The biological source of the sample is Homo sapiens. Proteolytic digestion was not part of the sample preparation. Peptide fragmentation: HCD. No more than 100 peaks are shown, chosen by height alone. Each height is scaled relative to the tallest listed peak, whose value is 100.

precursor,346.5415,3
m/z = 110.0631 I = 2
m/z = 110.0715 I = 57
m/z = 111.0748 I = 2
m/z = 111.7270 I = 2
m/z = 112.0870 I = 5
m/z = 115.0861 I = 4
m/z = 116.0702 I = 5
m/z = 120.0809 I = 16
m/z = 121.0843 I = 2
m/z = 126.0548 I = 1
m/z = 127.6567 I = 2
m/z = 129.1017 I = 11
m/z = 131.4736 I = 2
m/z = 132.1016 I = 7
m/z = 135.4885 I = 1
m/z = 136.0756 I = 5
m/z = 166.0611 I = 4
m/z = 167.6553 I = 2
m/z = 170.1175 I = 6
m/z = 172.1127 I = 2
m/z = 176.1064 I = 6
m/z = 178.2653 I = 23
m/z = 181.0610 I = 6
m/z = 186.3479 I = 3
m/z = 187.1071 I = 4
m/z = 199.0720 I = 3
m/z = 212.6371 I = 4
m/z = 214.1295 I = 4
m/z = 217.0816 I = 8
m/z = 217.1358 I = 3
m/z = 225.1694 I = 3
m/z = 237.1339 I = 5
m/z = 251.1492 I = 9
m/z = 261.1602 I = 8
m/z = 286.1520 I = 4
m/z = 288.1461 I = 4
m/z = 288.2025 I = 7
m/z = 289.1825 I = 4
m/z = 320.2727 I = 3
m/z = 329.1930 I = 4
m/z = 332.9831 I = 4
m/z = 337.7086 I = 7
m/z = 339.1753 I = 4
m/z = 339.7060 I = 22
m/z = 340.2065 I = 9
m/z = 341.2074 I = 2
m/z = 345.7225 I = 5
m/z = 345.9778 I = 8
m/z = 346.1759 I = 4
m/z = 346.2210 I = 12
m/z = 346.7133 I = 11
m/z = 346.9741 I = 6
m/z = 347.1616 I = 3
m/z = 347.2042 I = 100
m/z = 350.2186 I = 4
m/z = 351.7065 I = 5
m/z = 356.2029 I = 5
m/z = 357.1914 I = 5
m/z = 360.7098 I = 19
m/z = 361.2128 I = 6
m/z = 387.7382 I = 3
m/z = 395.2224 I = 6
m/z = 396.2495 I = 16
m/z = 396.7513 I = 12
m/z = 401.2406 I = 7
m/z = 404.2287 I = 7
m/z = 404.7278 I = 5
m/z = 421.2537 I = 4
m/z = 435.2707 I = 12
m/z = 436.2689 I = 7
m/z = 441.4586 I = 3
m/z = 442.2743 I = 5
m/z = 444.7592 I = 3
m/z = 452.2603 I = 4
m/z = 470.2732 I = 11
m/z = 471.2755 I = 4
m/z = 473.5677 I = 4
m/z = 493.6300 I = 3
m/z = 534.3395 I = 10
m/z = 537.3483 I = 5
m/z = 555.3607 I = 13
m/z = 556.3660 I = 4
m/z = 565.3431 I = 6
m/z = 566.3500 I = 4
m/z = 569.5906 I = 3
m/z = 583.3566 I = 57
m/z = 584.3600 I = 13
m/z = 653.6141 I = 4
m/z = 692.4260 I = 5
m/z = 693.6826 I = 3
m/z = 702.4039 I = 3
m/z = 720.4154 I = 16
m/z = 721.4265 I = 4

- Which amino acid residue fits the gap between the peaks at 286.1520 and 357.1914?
  That is a gap of 71.0394, so it matches alanine (A) (residue mass 71.0371).

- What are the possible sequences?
  ERAIIHVSL (0.99)

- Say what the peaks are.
  132.1016 is y1, 286.1520 is b2, 357.1914 is b3, 470.2732 is b4, 583.3566 is b5, 720.4154 is b6, 360.7098 is b6++, 339.1753 is b3-H2O, 452.2603 is b4-H2O, 565.3431 is b5-H2O, 702.4039 is b6-H2O, 351.7065 is b6-H2O++, 401.2406 is b7-H2O++, 444.7592 is b8-H2O++, 329.1930 is a3, 442.2743 is a4, 555.3607 is a5, 350.2186 is internal IHV, 435.2707 is internal AIIH, 110.0715 is immonium H, 112.0870 is immonium R-NH3, 111.0748 is immonium H iso1, 361.2128 is b6++ iso1, 471.2755 is b4 iso1, 556.3660 is a5 iso1, 566.3500 is b5-H2O iso1, 584.3600 is b5 iso1

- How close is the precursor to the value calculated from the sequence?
  theoretical_mz=346.5416; error=-0.2 ppm.